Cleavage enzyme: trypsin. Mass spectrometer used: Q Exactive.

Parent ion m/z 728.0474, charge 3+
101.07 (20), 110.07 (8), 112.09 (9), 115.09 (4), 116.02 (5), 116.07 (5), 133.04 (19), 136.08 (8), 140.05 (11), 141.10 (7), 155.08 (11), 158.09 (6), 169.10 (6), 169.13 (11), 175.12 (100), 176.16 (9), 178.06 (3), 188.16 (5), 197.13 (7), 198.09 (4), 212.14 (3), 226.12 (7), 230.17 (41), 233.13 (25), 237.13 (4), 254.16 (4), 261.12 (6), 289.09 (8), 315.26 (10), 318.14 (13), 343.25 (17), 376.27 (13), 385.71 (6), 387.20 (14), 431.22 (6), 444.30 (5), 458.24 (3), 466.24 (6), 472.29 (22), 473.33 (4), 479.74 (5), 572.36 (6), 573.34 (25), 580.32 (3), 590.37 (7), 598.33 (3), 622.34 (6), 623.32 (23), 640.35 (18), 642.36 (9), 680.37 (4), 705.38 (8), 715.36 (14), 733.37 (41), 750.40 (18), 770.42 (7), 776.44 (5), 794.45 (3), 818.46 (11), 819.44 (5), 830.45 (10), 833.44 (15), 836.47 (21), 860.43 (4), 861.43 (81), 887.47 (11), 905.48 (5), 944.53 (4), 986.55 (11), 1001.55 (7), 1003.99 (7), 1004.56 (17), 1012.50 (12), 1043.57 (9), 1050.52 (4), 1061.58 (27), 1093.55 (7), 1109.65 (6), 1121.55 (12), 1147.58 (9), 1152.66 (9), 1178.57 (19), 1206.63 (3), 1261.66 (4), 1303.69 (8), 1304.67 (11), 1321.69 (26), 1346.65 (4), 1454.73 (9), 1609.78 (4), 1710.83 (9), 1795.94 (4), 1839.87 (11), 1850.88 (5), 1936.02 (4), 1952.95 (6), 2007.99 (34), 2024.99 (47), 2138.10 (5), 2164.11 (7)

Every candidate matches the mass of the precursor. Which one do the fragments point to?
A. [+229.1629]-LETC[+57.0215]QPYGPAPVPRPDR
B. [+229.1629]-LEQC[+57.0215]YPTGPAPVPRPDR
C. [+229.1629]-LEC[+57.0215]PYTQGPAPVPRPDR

A ([+229.1629]-LETC[+57.0215]QPYGPAPVPRPDR).

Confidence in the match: 0.99
Ions assigned:
ion	m/z
imm. Q	101.07
imm. R-17	112.09
imm. C(cam)	133.04
imm. Y	136.08
internal-PA-28	141.10
internal-GP	155.08
y1-17	158.09
internal-PA	169.10
internal-PV-28	169.13
y1	175.12
internal-PV	197.13
internal-QP	226.12
tag ion	230.17
internal-PY-28	233.13
internal-PR	254.16
internal-PY	261.12
internal-C[+57.0215]Q	289.09
a1	315.26
internal-PYG	318.14
b1	343.25
y3	387.20
a2	444.30
internal-PRPD	466.24
b2	472.29
b3	573.34
y5-18	622.34
y5-17	623.32
y5	640.35
a4	705.38
b4-18	715.36
b4	733.37
y7-18	818.46
y7-17	819.44
a5	833.44
y7	836.47
b5	861.43
y9-18	986.55
y9	1004.56
y10-18	1043.57
y10	1061.58
a7	1093.55
b7	1121.55
b8	1178.57
y11-18	1206.63
y12-18	1303.69
y12-17	1304.67
y12	1321.69
b10	1346.65
y14	1609.78
y15	1710.83
b14	1795.94
y16	1839.87
b16	2007.99